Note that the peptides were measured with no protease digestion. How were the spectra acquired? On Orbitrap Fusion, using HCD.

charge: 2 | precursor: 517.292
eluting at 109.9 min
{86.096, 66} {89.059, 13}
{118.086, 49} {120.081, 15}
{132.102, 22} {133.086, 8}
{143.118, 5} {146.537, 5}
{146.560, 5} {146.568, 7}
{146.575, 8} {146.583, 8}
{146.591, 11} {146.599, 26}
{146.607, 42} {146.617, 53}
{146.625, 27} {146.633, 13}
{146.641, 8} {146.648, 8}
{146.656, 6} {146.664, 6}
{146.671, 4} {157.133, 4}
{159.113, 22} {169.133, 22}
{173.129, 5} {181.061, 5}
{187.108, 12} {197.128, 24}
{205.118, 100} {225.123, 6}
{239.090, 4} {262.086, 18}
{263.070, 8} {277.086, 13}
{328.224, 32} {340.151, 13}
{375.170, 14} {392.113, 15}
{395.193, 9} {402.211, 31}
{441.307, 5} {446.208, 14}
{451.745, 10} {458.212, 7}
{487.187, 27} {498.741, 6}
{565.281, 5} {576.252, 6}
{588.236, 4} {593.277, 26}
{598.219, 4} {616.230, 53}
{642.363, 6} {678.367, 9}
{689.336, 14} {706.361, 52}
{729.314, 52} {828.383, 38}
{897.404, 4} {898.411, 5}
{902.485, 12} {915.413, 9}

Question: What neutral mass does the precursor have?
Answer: Neutral mass: 1032.569 Da; formula: (m/z − 1.00728) × 2.

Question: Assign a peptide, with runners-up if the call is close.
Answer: NM[Oxidation]LAFIPVL
Chance of being right: 99%

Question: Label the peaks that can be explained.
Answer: [(86.096, "immonium L/I"), (120.081, "immonium F"), (132.102, "y1"), (262.086, "b2"), (328.224, "y3"), (375.170, "b3"), (441.307, "y4"), (446.208, "b4"), (565.281, "a5"), (576.252, "b5-NH3"), (593.277, "b5"), (642.363, "b6-CH4SO"), (678.367, "a6"), (689.336, "b6-NH3"), (706.361, "b6"), (902.485, "b8")]

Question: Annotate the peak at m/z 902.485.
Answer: The signal at m/z 902.485 corresponds to b8, namely the first 8 residues (NMLAFIPV), charge 1+.

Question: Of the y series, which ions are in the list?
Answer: y1, y3 and y4.